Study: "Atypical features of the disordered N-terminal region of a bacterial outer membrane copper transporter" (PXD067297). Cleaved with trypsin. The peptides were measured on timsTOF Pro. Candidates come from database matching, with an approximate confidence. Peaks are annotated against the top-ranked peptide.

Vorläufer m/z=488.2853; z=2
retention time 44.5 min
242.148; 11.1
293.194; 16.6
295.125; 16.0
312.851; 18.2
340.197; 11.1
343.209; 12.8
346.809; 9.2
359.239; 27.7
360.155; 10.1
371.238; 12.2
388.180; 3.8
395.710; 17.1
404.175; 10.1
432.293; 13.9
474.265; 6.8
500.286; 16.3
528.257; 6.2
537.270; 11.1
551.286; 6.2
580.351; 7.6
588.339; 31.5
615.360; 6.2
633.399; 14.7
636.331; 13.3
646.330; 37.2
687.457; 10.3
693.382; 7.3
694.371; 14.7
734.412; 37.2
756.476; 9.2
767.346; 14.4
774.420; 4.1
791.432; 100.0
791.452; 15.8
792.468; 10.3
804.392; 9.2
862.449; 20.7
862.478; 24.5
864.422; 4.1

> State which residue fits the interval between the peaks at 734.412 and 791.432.
Gap 57.020: glycine (G), residue mass 57.021.

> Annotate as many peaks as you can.
y(3) +LAR (359.239), y(4) +D (474.265), y(6) +FL (734.412), y(7) +G (791.432), y(8) +A (862.478), b(3) +LAG (242.148), y(7)-NH3 (774.420)

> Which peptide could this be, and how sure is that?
{"LAGFLDLAR": "99%"}